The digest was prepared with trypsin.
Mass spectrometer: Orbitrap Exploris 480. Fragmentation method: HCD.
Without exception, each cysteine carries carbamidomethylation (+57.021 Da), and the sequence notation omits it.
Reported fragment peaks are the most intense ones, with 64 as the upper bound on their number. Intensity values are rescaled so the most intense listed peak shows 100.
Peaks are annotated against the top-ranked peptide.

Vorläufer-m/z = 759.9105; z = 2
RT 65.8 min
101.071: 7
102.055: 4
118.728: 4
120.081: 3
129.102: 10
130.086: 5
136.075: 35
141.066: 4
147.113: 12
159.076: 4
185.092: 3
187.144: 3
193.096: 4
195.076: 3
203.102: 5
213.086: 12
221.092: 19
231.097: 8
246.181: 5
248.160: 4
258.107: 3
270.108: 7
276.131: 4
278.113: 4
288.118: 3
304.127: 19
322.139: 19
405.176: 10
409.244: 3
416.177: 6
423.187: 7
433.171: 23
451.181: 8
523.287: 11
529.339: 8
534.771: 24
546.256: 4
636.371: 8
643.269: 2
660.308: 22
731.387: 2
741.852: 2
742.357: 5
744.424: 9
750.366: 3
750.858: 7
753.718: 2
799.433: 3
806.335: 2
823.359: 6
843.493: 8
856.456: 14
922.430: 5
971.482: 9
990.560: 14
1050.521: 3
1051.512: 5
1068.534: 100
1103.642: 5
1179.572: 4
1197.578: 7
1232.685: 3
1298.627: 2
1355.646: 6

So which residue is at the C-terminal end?
Lysine, i.e. K.

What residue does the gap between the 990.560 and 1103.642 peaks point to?
That is a gap of 113.082, so it matches leucine or isoleucine (L/I) (residue mass 113.084).

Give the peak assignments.
147.11 -> y1 +K | 248.16 -> y2 +T | 529.34 -> y5 +PAI | 744.42 -> y7 +SQ | 843.49 -> y8 +V | 990.56 -> y9 +F | 1103.64 -> y10 +L | 1232.69 -> y11 +E | 159.08 -> b2 +AS | 416.18 -> b4 +QE | 129.10 -> y1-H2O | 130.09 -> y1-NH3 | 141.07 -> b2-H2O | 270.11 -> b3-NH3 | 101.07 -> imm(Q) | 102.06 -> imm(E) | 120.08 -> imm(F)

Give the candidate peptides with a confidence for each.
ASQELFVSQPAITK 0.99
Likely co-fragmented peptide: YGTEPDGYINYVK, charge 2, m/z 759.86; its peaks: 221.09 -> b2 | 246.18 -> y2 | 322.14 -> b3 | 409.24 -> y3 | 451.18 -> b4 | 523.29 -> y4 | 636.37 -> y5 | 799.43 -> y6 | 856.46 -> y7 | 971.48 -> y8 | 1068.53 -> y9 | 1197.58 -> y10 | 1298.63 -> y11 | 1355.65 -> y12